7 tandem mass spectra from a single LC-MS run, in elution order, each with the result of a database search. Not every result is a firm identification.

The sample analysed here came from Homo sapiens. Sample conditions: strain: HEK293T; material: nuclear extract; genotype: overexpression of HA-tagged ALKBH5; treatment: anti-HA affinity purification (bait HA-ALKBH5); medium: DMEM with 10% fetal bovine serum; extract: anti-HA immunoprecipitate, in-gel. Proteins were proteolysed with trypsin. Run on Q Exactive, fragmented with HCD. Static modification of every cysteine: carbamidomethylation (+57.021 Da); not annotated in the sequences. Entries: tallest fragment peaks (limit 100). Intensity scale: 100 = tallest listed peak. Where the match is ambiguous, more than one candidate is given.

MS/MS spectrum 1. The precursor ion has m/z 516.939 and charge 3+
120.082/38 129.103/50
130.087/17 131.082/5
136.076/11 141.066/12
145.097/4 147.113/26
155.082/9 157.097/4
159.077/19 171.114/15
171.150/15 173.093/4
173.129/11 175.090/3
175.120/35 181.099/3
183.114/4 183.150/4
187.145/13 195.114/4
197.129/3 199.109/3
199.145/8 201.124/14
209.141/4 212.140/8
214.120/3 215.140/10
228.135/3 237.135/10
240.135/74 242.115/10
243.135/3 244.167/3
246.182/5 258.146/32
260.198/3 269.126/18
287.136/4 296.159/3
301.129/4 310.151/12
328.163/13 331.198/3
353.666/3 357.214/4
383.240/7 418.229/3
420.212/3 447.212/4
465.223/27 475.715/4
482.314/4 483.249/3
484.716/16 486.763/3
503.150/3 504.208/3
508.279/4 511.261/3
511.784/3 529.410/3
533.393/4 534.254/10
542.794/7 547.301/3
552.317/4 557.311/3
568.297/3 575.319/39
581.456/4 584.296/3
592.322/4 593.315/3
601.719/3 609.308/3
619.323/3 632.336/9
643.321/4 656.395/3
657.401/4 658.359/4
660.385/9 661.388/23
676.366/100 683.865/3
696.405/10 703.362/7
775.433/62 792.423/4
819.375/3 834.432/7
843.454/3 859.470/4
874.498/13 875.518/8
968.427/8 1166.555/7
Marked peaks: no ion series assigned
Rank 1: no confident match

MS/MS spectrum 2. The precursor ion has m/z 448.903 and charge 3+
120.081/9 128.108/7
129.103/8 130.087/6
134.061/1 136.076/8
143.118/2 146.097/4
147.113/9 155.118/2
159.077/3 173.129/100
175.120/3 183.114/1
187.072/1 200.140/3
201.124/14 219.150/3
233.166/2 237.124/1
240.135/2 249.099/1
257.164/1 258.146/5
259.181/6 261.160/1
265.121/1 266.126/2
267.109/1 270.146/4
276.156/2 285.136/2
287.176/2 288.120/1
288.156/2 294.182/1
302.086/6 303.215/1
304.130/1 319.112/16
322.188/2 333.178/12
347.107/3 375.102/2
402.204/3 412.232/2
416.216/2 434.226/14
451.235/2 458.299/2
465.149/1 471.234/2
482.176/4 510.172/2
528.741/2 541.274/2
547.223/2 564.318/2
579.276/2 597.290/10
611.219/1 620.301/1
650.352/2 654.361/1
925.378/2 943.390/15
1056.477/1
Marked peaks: 147.113 is y1; 412.232 is y3; 541.274 is y4; 654.361 is y5; 287.176 is b2; 402.204 is b3; 129.103 is y1-H2O; 130.087 is y1-NH3; 257.164 is y2-H2O; 258.146 is y2-NH3; 259.181 is a2; 120.081 is F immonium
Rank 1: (+26.02)-LFDSTTLEHQK
Match confidence: 0.35
Also possible: another sequence or form (prob. 0.65)

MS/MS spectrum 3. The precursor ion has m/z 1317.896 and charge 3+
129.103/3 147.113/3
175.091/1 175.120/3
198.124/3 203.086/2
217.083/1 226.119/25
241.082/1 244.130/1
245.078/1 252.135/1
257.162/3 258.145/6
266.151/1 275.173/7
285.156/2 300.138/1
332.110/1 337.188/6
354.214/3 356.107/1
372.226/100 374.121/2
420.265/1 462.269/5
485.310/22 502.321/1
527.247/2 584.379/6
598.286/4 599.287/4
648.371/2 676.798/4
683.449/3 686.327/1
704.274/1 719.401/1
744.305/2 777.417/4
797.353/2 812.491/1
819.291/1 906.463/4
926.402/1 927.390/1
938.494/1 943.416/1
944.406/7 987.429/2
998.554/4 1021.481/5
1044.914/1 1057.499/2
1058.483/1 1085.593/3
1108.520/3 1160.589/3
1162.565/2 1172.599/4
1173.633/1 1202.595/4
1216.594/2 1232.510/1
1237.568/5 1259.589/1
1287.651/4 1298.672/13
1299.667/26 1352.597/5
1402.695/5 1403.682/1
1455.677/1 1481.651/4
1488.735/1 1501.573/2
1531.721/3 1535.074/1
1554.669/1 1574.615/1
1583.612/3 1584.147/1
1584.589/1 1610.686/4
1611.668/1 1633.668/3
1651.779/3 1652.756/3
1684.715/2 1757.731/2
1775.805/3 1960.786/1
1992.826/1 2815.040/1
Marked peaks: 147.113 is y1; 275.173 is y2; 372.226 is y3; 485.310 is y4; 584.379 is y5; 683.449 is y6; 812.491 is y7; 998.554 is y9; 1085.593 is y10; 1287.651 is y12; 1531.721 is y14; 1775.805 is y16; 203.086 is b2; 300.138 is b3; 1554.669 is b14; 129.103 is y1-H2O; 257.162 is y2-H2O; 258.145 is y2-NH3; 354.214 is y3-H2O; 462.269 is y8-H2O++; 944.406 is y17-NH3++; 987.429 is y18-H2O++; 175.091 is a2; 198.124 is internal PQ-CO; 217.083 is internal SE; 226.119 is internal PQ; 245.078 is internal ED; 266.151 is internal APP; 332.110 is internal EDS; 374.121 is internal EED; 420.265 is internal PPPK; 648.371 is internal PPPKEV
Rank 1: MAPPPKEVEEDSEDEEM(+15.99)SEDEEDDSSGEEVVIPQK selected as M+1
Match confidence: 0.98
Matched intensity: 57%

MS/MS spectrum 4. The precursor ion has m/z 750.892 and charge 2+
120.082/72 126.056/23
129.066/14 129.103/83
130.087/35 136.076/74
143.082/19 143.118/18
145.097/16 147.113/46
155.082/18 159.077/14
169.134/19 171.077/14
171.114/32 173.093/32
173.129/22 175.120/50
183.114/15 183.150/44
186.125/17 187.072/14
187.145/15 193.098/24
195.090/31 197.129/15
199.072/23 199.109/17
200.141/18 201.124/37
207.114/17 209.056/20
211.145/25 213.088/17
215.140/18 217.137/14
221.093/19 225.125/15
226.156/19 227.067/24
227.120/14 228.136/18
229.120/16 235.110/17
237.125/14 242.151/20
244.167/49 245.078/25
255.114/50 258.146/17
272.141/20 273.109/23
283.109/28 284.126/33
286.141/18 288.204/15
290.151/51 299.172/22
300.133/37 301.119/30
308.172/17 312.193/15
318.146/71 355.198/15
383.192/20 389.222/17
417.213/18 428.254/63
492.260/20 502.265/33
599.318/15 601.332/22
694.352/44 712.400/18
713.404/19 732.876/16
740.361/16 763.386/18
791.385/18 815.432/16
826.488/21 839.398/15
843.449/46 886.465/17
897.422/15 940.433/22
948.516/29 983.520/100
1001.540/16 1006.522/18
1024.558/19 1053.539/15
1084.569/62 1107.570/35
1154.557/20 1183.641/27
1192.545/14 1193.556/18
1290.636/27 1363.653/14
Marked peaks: 147.113 is y1; 244.167 is y2; 502.265 is y5; 601.332 is y6; 815.432 is y8; 886.465 is y9; 983.520 is y10; 492.260 is y10++; 1084.569 is y11; 1183.641 is y12; 171.077 is b1; 318.146 is b2; 417.213 is b3; 129.103 is y1-H2O; 130.087 is y1-NH3; 226.156 is y2-H2O; 300.133 is b2-H2O; 301.119 is b2-NH3; 143.082 is a1; 290.151 is a2; 389.222 is a3; 284.126 is internal PAD; 286.141 is internal ADV; 383.192 is internal PADV; 120.082 is F immonium
Rank 1: (+42.01)-QFVTPADVVSGNPK
Match confidence: 0.85
Also possible: another sequence or form (prob. 0.15)
Matched intensity: 35%

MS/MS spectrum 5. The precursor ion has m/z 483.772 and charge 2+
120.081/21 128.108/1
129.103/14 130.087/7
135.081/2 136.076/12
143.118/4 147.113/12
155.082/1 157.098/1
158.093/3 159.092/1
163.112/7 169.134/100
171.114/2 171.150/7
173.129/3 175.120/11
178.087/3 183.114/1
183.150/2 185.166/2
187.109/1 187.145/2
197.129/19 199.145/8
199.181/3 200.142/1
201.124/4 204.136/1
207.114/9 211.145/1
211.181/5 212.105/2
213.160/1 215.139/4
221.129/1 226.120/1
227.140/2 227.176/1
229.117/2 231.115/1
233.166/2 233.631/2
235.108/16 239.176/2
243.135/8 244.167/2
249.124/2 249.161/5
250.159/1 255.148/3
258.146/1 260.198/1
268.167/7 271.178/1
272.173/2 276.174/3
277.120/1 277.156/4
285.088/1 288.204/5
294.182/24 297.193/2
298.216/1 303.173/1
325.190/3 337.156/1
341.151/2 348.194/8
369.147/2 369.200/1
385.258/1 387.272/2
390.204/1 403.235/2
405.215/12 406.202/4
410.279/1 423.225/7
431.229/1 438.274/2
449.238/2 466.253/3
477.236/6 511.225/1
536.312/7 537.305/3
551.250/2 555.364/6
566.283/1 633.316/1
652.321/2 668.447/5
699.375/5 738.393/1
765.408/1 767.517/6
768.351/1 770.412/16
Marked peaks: 147.113 is y1; 294.182 is y2; 423.225 is y3; 536.312 is y4; 699.375 is y5; 770.412 is y6; 197.129 is b2; 268.167 is b3; 431.229 is b4; 129.103 is y1-H2O; 130.087 is y1-NH3; 276.174 is y2-H2O; 277.156 is y2-NH3; 405.215 is y3-H2O; 406.202 is y3-NH3; 250.159 is b3-H2O; 169.134 is a2; 403.235 is a4; 207.114 is internal AY-CO; 215.139 is internal IE-CO; 235.108 is internal AY; 243.135 is internal IE; 249.124 is internal EF-CO; 277.120 is internal EF; 348.194 is internal IAY; 390.204 is internal IEF; 477.236 is internal AYIE; 120.081 is F immonium; 136.076 is Y immonium
Rank 1: (+26.02)-GIAYIEFK
Match confidence: 0.85
Also possible: another sequence or form (prob. 0.15)
Matched intensity: 66%

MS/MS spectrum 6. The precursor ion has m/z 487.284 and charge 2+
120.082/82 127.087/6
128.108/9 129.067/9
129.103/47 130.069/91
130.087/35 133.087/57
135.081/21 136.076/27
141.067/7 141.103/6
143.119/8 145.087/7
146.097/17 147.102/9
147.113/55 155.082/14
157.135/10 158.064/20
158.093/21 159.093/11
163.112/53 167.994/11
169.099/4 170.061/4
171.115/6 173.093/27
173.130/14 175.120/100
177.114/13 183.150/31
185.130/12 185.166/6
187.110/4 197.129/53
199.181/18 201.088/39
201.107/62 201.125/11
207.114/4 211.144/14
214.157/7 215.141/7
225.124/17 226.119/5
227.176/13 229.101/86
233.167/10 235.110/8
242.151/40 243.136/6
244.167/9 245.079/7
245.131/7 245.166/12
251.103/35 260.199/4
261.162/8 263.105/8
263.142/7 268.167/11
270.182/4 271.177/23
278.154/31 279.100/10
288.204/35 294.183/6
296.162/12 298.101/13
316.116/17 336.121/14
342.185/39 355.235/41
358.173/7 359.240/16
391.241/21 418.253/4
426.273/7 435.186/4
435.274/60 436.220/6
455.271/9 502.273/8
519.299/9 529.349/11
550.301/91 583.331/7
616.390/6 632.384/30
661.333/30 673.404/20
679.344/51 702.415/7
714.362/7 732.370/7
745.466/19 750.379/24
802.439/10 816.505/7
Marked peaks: 147.113 is y1; 278.154 is y2; 391.241 is y3; 519.299 is y4; 632.384 is y5; 745.466 is y6; 816.505 is y7; 158.064 is b1; 229.101 is b2; 342.185 is b3; 455.271 is b4; 583.331 is b5; 129.103 is y1-H2O; 130.087 is y1-NH3; 502.273 is y4-NH3; 130.069 is a1; 201.107 is a2; 355.235 is internal ILQ; 426.273 is internal AILQ
Rank 1: (+26.02)-MAILQIMK
Match confidence: 0.90
Matched intensity: 30%

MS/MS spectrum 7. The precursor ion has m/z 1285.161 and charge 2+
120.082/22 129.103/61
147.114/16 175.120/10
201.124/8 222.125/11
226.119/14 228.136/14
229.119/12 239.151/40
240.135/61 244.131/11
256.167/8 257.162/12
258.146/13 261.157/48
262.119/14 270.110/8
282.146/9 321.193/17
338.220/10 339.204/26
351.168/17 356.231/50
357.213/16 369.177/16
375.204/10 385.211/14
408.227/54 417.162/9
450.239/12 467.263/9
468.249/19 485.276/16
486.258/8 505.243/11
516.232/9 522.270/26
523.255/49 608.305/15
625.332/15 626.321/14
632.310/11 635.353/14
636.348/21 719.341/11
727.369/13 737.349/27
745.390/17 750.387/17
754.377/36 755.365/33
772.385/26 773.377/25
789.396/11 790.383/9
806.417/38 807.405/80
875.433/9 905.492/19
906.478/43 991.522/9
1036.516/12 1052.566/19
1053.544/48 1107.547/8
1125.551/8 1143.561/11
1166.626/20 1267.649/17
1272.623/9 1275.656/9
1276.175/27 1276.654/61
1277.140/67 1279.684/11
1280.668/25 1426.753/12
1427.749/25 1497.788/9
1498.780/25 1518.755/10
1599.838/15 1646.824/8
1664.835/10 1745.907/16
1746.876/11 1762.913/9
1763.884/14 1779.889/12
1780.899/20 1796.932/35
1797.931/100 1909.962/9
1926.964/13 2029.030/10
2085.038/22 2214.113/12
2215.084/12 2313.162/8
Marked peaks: 147.114 is y1; 261.157 is y2; 408.227 is y3; 523.255 is y4; 636.348 is y5; 750.387 is y6; 807.405 is y7; 906.478 is y8; 1053.544 is y9; 1166.626 is y10; 1280.668 is y11; 1427.749 is y12; 1498.780 is y13; 1599.838 is y14; 1797.931 is y16; 1926.964 is y17; 2085.038 is y19; 2214.113 is y20; 1107.547 is y20++; 2313.162 is y21; 257.162 is b2; 356.231 is b3; 485.276 is b4; 772.385 is b7; 1762.913 is b16; 129.103 is y1-H2O; 244.131 is y2-NH3; 505.243 is y4-H2O; 790.383 is y7-NH3; 1036.516 is y9-NH3; 1780.899 is y16-NH3; 1909.962 is y17-NH3; 239.151 is b2-H2O; 240.135 is b2-NH3; 338.220 is b3-H2O; 339.204 is b3-NH3; 467.263 is b4-H2O; 468.249 is b4-NH3; 625.332 is b6-H2O; 626.321 is b6-NH3; 754.377 is b7-H2O; 755.365 is b7-NH3; 1125.551 is b11-NH3; 1272.623 is b12-NH3; 1646.824 is b15-NH3; 1745.907 is b16-NH3; 2029.030 is b19-H2O; 1276.654 is parent-NH3++; 201.124 is internal VE-CO; 228.136 is internal NL; 229.119 is internal VE; 262.119 is internal FN; 357.213 is internal KVE; 375.204 is internal FNL; 417.162 is internal EGTE; 632.310 is internal PTTAFN; 120.082 is F immonium
Rank 1: QKVEGTEPTTAFNLFVGNLN(+0.98)FNK
Match confidence: 0.70
Also possible: QKVEGTEPTTAFNLFVGN(+0.98)LNFNK (prob. 0.25)